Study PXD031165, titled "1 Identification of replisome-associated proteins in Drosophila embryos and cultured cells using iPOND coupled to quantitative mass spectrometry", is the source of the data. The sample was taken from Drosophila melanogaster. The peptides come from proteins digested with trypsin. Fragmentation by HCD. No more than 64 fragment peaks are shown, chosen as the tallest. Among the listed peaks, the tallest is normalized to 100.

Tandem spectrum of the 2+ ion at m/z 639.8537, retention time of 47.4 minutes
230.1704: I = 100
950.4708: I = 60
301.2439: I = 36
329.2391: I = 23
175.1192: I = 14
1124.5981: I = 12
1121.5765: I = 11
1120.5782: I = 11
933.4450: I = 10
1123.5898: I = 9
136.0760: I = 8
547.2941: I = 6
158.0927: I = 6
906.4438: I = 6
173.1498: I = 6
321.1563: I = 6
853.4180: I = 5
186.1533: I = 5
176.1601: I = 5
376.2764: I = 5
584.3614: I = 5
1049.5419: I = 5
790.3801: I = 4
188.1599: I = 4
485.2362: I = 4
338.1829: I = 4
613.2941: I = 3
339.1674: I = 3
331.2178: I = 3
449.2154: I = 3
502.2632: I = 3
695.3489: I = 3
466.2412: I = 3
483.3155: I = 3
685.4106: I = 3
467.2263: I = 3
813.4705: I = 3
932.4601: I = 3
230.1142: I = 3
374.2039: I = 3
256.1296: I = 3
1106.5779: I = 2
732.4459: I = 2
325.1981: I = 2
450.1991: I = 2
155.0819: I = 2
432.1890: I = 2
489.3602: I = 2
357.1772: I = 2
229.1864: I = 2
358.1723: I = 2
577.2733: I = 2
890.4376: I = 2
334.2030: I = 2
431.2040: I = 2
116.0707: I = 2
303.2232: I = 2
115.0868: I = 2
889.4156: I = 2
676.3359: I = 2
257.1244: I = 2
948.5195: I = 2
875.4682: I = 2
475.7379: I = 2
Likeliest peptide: [TMT6plex]-VPGTTQQYR (prob. 99%)
Elemental formula: C53[13C]4H92N15[15N]O17 | Intensity explained: 70% | Protein: Mec2 (Mec2, Q9VWL0)
Annotated peaks:
y1: 175.1192
y2: 338.1829
y3: 466.2412
y5: 695.3489
y7: 853.4180
y8: 950.4708
y8^2: 475.7379
b1: 329.2391
b3: 483.3155
b4: 584.3614
b5: 685.4106
b6: 813.4705
y1-NH3: 158.0927
y2-NH3: 321.1563
y3-NH3: 449.2154
y4-NH3: 577.2733
y8-H2O: 932.4601
y8-NH3: 933.4450
y8-NH3^2: 467.2263
a1: 301.2439
PG internal: 155.0819
TQ internal: 230.1142
PGT internal: 256.1296
QQ internal: 257.1244
PGTT internal: 357.1772
TQQ internal: 358.1723
PGTTQ internal: 485.2362
PGTTQQ internal: 613.2941
imm. Y: 136.0760
intact tag: 230.1704